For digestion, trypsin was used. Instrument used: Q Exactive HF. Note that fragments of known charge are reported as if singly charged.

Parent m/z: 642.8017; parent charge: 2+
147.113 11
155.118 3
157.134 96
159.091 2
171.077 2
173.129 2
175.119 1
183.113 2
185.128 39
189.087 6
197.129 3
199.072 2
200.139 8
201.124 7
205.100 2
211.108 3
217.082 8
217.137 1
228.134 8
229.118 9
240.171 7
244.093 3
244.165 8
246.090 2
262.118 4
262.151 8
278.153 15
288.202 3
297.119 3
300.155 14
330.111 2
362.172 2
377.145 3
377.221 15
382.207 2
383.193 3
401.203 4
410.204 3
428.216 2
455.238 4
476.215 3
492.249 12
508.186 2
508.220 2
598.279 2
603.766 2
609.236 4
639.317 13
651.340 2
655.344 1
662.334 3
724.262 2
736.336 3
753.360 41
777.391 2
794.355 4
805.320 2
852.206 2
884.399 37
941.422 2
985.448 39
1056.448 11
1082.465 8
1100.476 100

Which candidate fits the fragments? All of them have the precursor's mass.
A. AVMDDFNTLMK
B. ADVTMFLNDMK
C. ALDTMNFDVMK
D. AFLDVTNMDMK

Result: C, ALDTMNFDVMK. For the b and y ions, the match counts are 2 for A, 2 for B, 12 for C and 2 for D.

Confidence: 0.99
Identified fragments:
ion	m/z
y1	147.11
y2	278.15
y3	377.22
y4	492.25
y5	639.32
y6	753.36
y7	884.40
y8	985.45
y9	1100.48
b2	185.13
b3	300.16
b4	401.20
y6-NH3	736.34
y9-H2O	1082.47
y10-H2O++	598.28
b4-H2O	383.19
a2	157.13
internal DT-CO	189.09
internal DT-H2O	199.07
internal LD-CO	201.12
internal DT	217.08
internal LD	229.12
internal MN	246.09
internal NF	262.12
internal FDV	362.17
internal NFD	377.15
internal NFDV	476.22
internal MNFD	508.19